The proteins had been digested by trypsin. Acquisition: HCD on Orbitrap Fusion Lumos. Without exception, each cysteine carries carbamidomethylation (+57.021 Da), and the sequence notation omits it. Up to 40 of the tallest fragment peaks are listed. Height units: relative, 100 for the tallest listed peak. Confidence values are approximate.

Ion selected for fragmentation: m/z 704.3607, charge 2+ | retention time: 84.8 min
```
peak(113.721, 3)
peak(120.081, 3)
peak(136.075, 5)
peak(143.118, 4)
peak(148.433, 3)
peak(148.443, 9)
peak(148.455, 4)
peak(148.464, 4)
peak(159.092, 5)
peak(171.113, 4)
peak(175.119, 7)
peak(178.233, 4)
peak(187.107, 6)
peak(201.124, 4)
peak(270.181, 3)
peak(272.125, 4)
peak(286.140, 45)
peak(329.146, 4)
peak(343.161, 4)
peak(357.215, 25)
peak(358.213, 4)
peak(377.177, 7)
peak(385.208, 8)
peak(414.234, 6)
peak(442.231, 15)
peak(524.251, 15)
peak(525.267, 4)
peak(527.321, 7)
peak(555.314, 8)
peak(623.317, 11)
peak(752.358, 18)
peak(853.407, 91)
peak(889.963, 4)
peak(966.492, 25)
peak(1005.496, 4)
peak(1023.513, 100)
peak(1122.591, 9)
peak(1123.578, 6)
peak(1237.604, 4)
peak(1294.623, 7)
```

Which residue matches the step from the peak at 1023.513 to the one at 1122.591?
The two peaks differ by 99.078; this matches valine (V), residue mass 99.068.

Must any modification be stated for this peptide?
No, none to report.

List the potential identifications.
LGDVGITEVFSDR
ID confidence: secure, 99%
Next best: -

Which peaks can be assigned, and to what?
175.119,y(1)+
377.177,y(3)+
524.251,y(4)+
623.317,y(5)+
752.358,y(6)+
853.407,y(7)+
966.492,y(8)+
1023.513,y(9)+
1122.591,y(10)+
1237.604,y(11)+
1294.623,y(12)+
171.113,b(2)+
286.140,b(3)+
385.208,b(4)+
442.231,b(5)+
555.314,b(6)+
1005.496,y(9)-H2O+
143.118,a(2)+
357.215,a(4)+
414.234,a(5)+
527.321,a(6)+
270.181,VGI internal
272.125,GDV internal
329.146,GDVG internal
120.081,immonium F

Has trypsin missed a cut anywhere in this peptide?
Zero missed sites.